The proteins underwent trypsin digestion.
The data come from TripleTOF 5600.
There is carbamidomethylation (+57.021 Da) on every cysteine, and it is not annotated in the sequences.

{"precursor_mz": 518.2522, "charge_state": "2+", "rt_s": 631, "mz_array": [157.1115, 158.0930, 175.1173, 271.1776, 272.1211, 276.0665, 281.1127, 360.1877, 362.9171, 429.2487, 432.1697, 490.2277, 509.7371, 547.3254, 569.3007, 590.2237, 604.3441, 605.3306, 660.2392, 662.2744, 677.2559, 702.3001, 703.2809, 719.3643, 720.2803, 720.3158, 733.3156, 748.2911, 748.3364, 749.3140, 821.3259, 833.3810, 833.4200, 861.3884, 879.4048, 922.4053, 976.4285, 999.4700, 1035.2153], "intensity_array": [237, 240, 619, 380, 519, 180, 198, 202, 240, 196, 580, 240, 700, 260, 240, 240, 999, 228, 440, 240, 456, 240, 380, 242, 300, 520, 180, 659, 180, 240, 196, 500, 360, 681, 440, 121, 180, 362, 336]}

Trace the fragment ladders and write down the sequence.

The precursor, m/z 518.2522 with charge state 2+, has neutral mass 1034.490 Da.

y series, read from the C-terminus, beginning at water plus a proton (19.018):
y1 175.1173: +156.0995 = R
y(n) 547.3254: +372.2081 = an open gap
y(n) 604.3441: +57.0187 = G
y(n) 719.3643: +115.0202 = D
y(n) 879.4048: +160.0405 = C(+57.02)
Gap from the last y ion to MH+: 156.09 = R

Stepping through the b ions from the N-terminus, beginning from a proton (1.007):
b(n) 432.1697: +431.1624 = an open gap
b(n) 590.2237: +158.0540 = a gap that could be A + S, or G + T
b(n) 677.2559: +87.0322 = S
b(n) 748.2911: +71.0352 = A
b(n) 861.3884: +113.0973 = L/I
Going from the last b ion to the whole peptide (MH+ minus water): 156.10 = R

b 590.2237 plus y 547.3254 differs from the neutral mass plus two protons by 101.04 = T

So the match is RCDGTSALR, and its mass works out to 1034.493 Da. The steps do not tell L from I, so the letters chosen there are not shown by the ladders.

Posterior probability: 0.99
Peak annotations: {"157.1115": "y1-H2O", "158.0930": "y1-NH3", "175.1173": "y1", "271.1776": "y2-NH3", "276.0665": "int(CD)", "360.1877": "y7++", "429.2487": "y4-NH3", "432.1697": "b3", "509.7371": "p-NH3++", "547.3254": "y5", "590.2237": "b5", "604.3441": "y6", "660.2392": "b6-NH3", "677.2559": "b6", "719.3643": "y7", "720.3158": "a7", "748.2911": "b7", "861.3884": "b8", "879.4048": "y8"}